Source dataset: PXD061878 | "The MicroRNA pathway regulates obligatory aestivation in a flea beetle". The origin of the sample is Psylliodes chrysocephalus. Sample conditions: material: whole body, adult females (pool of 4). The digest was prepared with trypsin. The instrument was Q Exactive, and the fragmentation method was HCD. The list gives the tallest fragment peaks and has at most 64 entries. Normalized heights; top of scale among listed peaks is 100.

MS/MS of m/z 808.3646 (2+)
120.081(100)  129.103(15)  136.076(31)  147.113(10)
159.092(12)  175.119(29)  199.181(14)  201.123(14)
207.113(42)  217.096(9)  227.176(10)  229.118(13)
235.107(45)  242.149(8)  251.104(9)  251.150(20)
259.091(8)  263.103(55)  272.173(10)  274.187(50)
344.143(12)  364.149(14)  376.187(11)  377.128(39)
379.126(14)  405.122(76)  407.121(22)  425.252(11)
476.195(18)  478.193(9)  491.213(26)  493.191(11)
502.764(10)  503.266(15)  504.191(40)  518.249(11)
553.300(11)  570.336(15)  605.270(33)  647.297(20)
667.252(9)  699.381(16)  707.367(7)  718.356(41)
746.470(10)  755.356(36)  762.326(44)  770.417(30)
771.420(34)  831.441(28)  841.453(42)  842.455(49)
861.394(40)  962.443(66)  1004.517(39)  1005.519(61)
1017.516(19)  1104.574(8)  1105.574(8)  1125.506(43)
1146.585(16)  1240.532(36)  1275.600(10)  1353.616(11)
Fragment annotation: immonium F 120.081 | immonium Y 136.076 | y(1) 175.119 | a(2) 235.107 | b(2) 263.103 | y(2) 274.187 | int(DLD) 344.143 | b(3) 376.187 | b(4) 491.213 | y(5) 647.297 | y(6) 762.326 | y(7) 861.394 | y(8) 962.443 | y(9) 1125.506 | y(10) 1240.532 | y(11) 1353.616
Possible sequences:
1. FDLDYTVDEEDVR (90%)
Mods: none | Chemical formula: C70H102N16O28 | Precursor mass error: +6.0 ppm | Matched intensity: 38% | From protein: Vitellogenin domain-containing protein (PSYICH_LOCUS4632, A0A9P0G871) | Taxon: Psylliodes chrysocephalus | Order not fixed by the main ion series: F1-D2, E9-D11